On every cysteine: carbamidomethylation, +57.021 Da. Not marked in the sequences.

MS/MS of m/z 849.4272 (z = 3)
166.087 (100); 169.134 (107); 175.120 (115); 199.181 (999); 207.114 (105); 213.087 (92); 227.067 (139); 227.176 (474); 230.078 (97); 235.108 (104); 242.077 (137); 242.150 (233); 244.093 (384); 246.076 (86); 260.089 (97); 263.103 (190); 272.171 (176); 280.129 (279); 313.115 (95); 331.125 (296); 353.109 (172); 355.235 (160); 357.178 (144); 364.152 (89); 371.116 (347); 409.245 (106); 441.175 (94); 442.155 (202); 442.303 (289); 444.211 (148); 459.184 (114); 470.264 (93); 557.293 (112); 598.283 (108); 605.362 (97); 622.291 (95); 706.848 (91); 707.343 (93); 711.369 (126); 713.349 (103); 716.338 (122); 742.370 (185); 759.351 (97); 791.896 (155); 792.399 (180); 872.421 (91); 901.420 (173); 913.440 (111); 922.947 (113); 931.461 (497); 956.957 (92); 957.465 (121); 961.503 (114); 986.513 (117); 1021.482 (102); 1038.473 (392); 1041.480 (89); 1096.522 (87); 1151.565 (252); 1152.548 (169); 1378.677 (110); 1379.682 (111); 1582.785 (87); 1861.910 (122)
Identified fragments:
199.181  a2+
931.461  y17++
227.176  b2+
1038.473  y9+
331.125  int(QDS)
280.129  y2+
1151.565  y10+
263.103  y2-NH3+
901.420  y8+
355.235  b3+
444.211  int(LQDS)
357.178  int(LQD)
242.077  int(DSG-H2O)
716.338  y6+
1861.910  y17+
922.947  y17-NH3++
557.293  b5+
1379.682  y12+ 13C
1378.677  y12+
598.283  int(PDGTLN)
166.087  y1+
260.089  int(DSG)
313.115  int(QDS-H2O)
470.264  b4+
1096.522  y21++
Candidate: LLQDSGAPDGTLNIIHGQHEAVNF (high)
Modified residues: none
Calculated mass: 2545.2561 Da
Precursor error: +1.4 ppm
Share of listed intensity explained: 50%
Backbone bonds with an ion: 12 of 23
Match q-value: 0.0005
Protein match: Methylmalonate-semialdehyde/malonate-semialdehyde dehydrogenase [acylating], mitochondrial (Aldh6a1, Q02253)
Order not fixed by the main ion series: G6-A7, P8-L12, N13-I14, G17-Q18, H19-V22

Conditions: The sample is from Rattus norvegicus. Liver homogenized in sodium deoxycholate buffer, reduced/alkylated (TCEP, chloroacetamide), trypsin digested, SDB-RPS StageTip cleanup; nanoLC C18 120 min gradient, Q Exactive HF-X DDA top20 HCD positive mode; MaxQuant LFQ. The digesting enzyme was trypsin. Which fragmentation method? HCD.